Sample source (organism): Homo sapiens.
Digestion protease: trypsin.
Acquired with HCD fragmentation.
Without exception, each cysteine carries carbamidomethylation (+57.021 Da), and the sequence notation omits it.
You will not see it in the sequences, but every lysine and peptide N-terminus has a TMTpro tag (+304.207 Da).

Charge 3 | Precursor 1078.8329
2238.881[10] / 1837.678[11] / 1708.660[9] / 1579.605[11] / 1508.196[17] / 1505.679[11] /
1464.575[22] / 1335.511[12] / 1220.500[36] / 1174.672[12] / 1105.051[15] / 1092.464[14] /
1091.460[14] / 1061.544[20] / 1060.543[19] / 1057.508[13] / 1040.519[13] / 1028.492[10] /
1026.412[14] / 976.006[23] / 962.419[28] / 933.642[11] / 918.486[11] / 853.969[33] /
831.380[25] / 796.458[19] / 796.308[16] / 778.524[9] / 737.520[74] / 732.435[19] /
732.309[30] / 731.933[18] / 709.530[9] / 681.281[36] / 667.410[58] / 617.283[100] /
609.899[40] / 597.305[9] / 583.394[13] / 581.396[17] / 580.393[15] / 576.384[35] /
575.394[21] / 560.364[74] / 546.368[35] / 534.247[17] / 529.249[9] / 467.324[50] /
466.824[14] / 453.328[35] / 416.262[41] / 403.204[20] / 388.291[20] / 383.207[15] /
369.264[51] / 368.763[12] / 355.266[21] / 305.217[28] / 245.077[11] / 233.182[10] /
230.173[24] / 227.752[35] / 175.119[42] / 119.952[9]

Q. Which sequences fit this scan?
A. KPVWVDEEDEDEEMVDM(+15.99)MNNR
P(correct): 85%
Also possible: KPVWVDEEDEDEEMVDMM(+15.99)NNR, 10%
Positional isomers that this scan does not fully resolve.

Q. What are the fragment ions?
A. y1 175.119; internal DE 245.077; tag ion 305.217; b1++ 369.264; internal PVW 383.207; y3 403.204; b3++ 467.324; y4 534.247; b4++ 560.364; internal PVWVD 597.305; b5++ 609.899; y5-CH4SO 617.283; b6++ 667.410; y5 681.281; a1 709.530; b7++ 731.933; y6-CH4SO 732.309; b7++ isotope 732.435; b1 737.520; y6 796.308; b8++ 796.458; y7-CH4SO 831.380; b9++ 853.969; b10++ 918.486; b3 933.642; y8-CH4SO 962.419; b11++ 976.006; y8 1026.412; b12++ 1040.519; precursor-CH4SO+++ 1057.508; y9-CH4SO 1091.460; y9-CH4SO isotope 1092.464; b13++ 1105.051; y10-CH4SO 1220.500; y12-CH4SO 1464.575; y13-CH4SO 1579.605

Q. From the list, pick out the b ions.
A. b1, b3, b4, b5, b6, b7, b8, b9, b10, b11, b12 and b13.

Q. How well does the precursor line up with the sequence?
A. The calculated m/z comes out at 1078.8343, for an error of -1.3 ppm.

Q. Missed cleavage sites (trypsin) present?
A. None present.